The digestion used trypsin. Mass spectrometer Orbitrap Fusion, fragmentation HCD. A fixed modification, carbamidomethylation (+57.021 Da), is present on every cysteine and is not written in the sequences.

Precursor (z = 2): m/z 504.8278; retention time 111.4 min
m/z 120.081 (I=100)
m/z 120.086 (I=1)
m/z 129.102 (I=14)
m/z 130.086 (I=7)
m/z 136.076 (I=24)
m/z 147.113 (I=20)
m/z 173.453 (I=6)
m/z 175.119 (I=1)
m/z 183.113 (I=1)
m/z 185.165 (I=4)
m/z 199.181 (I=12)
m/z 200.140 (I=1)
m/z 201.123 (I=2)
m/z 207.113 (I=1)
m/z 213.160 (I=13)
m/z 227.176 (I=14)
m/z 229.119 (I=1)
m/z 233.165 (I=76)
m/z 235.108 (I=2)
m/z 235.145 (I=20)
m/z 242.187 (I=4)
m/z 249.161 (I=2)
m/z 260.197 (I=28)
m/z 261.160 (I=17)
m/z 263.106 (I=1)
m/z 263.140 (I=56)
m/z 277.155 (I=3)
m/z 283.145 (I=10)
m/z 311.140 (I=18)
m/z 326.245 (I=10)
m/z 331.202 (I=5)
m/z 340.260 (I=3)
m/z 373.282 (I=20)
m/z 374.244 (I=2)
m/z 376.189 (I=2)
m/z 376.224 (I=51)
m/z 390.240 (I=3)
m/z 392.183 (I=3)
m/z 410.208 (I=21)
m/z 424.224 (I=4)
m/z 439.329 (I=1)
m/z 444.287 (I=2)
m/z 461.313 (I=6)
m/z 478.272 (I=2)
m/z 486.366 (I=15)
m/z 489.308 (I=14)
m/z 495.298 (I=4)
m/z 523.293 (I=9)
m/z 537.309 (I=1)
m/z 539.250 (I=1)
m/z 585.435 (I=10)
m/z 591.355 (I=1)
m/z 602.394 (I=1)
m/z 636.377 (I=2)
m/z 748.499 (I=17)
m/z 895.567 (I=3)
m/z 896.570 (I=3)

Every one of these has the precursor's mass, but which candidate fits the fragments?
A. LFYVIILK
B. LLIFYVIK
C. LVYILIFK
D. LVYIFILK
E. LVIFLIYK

Choice A, LFYVIILK. b and y ions matched to peaks: 11 for A, 5 for B, 6 for C, 8 for D and 4 for E.

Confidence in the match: firm
Assignments: imm F 120.081 | y1-H2O 129.102 | y1-NH3 130.086 | imm Y 136.076 | y1 147.113 | internal VI-CO 185.165 | internal II-CO 199.181 | internal VI 213.160 | internal II 227.176 | a2 233.165 | internal YV-CO 235.145 | y2-H2O 242.187 | y2 260.197 | b2 261.160 | internal YV 263.140 | internal FY-CO 283.145 | internal FY 311.140 | internal VII 326.245 | internal IIL 340.260 | y3 373.282 | internal YVI 376.224 | internal FYV 410.208 | b3 424.224 | internal VIIL 439.329 | y4 486.366 | internal YVII 489.308 | a4 495.298 | b4 523.293 | y5 585.435 | b5 636.377 | y6 748.499 | y7 895.567 | y7 isotope 896.570